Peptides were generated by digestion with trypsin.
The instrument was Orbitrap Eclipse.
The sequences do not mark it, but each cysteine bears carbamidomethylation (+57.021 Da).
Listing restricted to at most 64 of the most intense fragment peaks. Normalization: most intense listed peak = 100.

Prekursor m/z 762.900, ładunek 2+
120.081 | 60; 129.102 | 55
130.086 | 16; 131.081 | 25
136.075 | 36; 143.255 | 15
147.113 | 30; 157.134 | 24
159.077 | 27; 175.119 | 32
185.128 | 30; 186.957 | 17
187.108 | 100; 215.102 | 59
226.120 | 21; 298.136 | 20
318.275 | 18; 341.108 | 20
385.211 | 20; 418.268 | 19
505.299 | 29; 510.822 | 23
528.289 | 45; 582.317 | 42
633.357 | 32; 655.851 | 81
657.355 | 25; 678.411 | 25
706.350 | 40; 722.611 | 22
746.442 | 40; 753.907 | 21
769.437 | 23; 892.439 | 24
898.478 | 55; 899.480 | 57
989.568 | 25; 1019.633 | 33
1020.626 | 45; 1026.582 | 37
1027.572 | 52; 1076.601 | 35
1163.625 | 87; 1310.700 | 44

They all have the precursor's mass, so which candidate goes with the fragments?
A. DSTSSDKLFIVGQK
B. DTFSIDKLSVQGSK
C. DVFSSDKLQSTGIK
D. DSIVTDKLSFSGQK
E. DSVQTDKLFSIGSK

C = DVFSSDKLQSTGIK. Matched fragment ions of the b and y series: 1 for A, 1 for B, 13 for C, 1 for D and 1 for E.

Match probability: 99%
Peak identities:
- 120.081: immonium F
- 129.102: y1-H2O
- 130.086: y1-NH3
- 131.081: TG-CO internal
- 147.113: y1
- 159.077: TG internal
- 187.108: a2
- 215.102: b2
- 418.268: y4
- 505.299: y5
- 582.317: y11^2+
- 633.357: y6
- 655.851: y12^2+
- 746.442: y7
- 892.439: b8
- 989.568: y9
- 1076.601: y10
- 1163.625: y11
- 1310.700: y12